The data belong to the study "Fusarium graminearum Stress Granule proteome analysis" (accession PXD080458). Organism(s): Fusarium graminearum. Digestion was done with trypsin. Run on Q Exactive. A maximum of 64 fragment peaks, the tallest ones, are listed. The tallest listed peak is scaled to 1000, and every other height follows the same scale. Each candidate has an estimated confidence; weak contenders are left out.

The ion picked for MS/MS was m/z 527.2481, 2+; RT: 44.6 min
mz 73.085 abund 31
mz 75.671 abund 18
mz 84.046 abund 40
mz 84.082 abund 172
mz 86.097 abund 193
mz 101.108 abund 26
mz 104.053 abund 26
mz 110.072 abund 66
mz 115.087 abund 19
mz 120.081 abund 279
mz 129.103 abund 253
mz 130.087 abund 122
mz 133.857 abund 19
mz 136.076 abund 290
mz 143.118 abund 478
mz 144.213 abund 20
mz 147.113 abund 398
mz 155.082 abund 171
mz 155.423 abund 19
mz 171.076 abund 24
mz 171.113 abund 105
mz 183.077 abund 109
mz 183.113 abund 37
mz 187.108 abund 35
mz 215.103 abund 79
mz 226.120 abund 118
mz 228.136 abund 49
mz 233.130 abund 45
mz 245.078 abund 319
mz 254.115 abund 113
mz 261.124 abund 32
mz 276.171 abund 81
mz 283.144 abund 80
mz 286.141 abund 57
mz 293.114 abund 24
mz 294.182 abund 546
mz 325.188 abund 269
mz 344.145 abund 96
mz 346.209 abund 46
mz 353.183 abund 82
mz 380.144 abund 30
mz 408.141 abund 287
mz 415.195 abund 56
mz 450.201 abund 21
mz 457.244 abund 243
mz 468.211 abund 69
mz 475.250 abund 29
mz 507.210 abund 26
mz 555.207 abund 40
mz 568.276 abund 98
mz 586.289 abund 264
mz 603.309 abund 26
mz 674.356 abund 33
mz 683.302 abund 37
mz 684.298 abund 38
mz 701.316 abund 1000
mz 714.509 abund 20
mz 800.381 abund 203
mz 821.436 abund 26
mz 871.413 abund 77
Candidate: [Gln->pyro-Glu]-QAAVDEYFK (almost certain)
PTMs: cyclisation to pyroglutamate on the N-terminus; Calculated mass: 1052.4815 Da; Mass error: +0.2 ppm; Bonds covered: 7 of 8; Observed mass: 1052.482 Da; Residues whose order the peaks leave open: Q1-A2
Peak identities: y5+ 701.316, y2+ 294.182, internal AV-CO 143.118, y1+ 147.113, internal DE 245.078, Y immonium 136.076, internal DEY 408.141, F immonium 120.081, y4+ 586.289, y1-H2O+ 129.103, y3+ 457.244, y6+ 800.381, K-NH3 immonium 84.082, a2+ 155.082, y1-NH3+ 130.087, a3+ 226.120, b3+ 254.115, b2+ 183.077, internal AV 171.113, y4-H2O+ 568.276, internal VDE 344.145, b4+ 353.183, y2-H2O+ 276.171, internal VD 215.103, b5+ 468.211, internal AVD 286.141, internal DEYF 555.207, a1+ 84.046, y5-H2O+ 683.302, internal VD-CO 187.108, internal VDEY 507.210, K immonium 101.108, internal EY 293.114, b5-H2O+ 450.201
Likely interfering peptide: LNPYATVFAQEAQK [z=3] - b2+ 228.136, b3+ 325.188, y3+ 346.209, y4+ 475.250, y5+ 603.309